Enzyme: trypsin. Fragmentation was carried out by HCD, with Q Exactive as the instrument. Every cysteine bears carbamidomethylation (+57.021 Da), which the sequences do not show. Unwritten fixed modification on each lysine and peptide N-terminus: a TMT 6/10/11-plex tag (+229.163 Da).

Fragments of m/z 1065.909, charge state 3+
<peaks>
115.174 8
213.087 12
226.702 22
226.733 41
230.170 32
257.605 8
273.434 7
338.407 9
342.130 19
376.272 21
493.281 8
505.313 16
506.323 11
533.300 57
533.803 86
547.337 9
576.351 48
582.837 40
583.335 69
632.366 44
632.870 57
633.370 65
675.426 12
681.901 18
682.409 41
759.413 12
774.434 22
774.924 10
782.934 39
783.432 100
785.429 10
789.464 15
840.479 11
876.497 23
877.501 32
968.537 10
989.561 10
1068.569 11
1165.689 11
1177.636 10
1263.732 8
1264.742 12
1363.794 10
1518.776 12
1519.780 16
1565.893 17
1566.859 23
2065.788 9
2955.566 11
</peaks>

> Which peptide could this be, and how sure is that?
KEFSDVVVSDLPDESTLSNVAEK 0.99

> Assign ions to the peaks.
376.272	y1
505.313	y2
576.351	y3
675.426	y4
789.464	y5
876.497	y6
989.561	y7
1177.636	y9
1518.776	y12
533.300	b5²⁺
582.837	b6²⁺
1263.732	b7
632.366	b7²⁺
681.901	b8²⁺
782.934	b10²⁺
774.434	b10-NH3²⁺
342.130	internal-PDE
230.170	cleaved tag
506.323	y2+i
632.870	b7²⁺+i
633.370	b7²⁺+2i
774.924	b10-NH3²⁺+i
1264.742	b7+i
1519.780	y12+i

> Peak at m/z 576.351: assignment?
m/z 576.351 is y3: the last 3 residues (AEK), charge 1+.

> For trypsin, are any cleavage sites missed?
The peptide has 1, after K1.

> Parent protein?
Uncharacterized protein At2g41950/T6D20.6 (At2g41950/T6D20.6, Q84WX6), residues 220 to 242 (other genes whose proteins hold it: 1).